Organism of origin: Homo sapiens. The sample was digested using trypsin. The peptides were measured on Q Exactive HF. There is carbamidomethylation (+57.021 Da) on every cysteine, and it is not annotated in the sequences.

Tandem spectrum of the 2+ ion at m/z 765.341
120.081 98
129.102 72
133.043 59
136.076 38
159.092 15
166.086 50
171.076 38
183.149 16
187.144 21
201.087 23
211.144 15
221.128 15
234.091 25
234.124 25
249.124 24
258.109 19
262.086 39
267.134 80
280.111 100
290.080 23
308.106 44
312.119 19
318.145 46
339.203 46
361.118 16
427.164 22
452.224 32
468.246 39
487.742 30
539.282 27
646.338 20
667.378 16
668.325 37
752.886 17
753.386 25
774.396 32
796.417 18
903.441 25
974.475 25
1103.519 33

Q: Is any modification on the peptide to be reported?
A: No, none.

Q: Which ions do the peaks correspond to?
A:
166.086 → y1 +F
267.134 → y2 +T
427.164 → y3 +C
308.106 → b2 +CF
646.338 → b5 +KPL
774.396 → b6 +Q
903.441 → b7 +E
452.224 → b7²⁺
974.475 → b8 +A
487.742 → b8²⁺
1103.519 → b9 +E
249.124 → y2-H2O
133.043 → a1
280.111 → a2
183.149 → internal PL-CO
201.087 → internal EA
211.144 → internal PL
234.091 → internal CT-CO
258.109 → internal QE
262.086 → internal CT
290.080 → internal EC
339.203 → internal PLQ
361.118 → internal AEC
468.246 → internal PLQE
539.282 → internal PLQEA
668.325 → internal PLQEAE
120.081 → F immonium

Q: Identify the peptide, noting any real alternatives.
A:
1. CFKPLQEAECTF (almost certain)

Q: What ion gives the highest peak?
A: The ion observed at m/z 280.111 is a2. It represents the first 2 residues (CF), charge 1+, minus CO.

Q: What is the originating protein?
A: Trefoil factor 3 (TFF3, Q07654), residues 69 to 80.